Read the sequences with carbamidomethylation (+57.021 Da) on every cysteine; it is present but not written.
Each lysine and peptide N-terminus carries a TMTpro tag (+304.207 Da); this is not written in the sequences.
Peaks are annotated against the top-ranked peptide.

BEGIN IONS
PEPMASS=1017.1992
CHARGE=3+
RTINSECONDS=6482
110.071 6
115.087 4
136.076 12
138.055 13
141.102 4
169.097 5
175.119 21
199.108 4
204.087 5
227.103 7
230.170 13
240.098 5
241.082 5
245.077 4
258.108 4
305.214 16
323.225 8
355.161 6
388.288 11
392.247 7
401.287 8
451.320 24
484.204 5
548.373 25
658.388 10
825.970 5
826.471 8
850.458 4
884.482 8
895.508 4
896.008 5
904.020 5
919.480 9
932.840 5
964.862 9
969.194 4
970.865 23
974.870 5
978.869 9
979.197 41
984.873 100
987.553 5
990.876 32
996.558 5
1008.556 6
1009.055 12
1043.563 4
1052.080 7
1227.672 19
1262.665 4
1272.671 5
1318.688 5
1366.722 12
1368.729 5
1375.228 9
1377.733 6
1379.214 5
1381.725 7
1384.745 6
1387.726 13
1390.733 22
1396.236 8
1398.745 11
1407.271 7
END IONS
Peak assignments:
- 175.119: y1
- 401.287: y3
- 658.388: y5
- 884.482: y7
- 1227.672: y10
- 825.970: y14^2
- 904.020: y15^2
- 392.247: b1
- 850.458: b6
- 895.508: y15-NH3^2
- 1008.556: y17-NH3^2
- 919.480: b7-H3PO4
- 305.214: cleaved tag
- 826.471: y14^2 isotope
- 896.008: y15-NH3^2 isotope
- 1009.055: y17-NH3^2 isotope
Candidate: SSSLGNS(+79.97)PERGPLRPFVPEQELLR (confidence 85%)
Explained intensity: 21%
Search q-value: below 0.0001
Observed mass: 3048.576 Da

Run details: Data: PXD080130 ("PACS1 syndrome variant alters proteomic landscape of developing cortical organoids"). This one is from Homo sapiens. Conditions of this sample: material: cortical organoids. Enzyme used for proteolysis: trypsin. Recorded with HCD fragmentation (instrument: Orbitrap Fusion Lumos).